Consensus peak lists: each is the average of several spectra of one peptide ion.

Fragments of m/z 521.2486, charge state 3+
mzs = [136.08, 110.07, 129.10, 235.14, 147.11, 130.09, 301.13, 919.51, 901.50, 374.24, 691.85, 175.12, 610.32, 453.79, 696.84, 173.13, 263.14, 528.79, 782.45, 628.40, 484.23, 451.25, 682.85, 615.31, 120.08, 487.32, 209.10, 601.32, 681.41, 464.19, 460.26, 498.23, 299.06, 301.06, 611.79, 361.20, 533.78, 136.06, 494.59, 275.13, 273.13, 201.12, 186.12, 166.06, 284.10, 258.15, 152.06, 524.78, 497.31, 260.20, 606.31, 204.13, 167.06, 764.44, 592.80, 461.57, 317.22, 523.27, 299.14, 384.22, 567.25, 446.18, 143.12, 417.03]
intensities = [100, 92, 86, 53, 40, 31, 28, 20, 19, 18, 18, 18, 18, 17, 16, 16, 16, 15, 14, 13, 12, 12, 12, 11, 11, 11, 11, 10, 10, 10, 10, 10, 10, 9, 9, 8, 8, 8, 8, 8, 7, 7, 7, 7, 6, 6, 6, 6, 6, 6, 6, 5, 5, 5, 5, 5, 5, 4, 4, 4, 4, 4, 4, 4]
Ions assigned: imm H 110.07; y1-H2O 129.10; y1-NH3 130.09; imm Y 136.08; y1 147.11; a2 235.14; y2 260.20; b2 263.14; internal-HH 275.13; y3 317.22; y4 374.24; y9-H2O^2+ 451.25; y9^2+ 460.26; y5 487.32; y10^2+ 528.79; y7 681.41; y8-H2O 764.44; y8 782.45; y9-H2O 901.50; y9 919.51
Proposed peptides:
#1 VYY(+79.97)HHTGHIGGIK - moderate, 65%
#2 VY(+79.97)YHHTGHIGGIK - very low, 30%
Too few site-determining ions to place the modification firmly.
Source protein: Large ribosomal subunit protein uL13 (rplM, P0AA10)
Residues: 73-85
Protein's organism: Escherichia coli

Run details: Sample origin: Escherichia coli. Frag. method: HCD.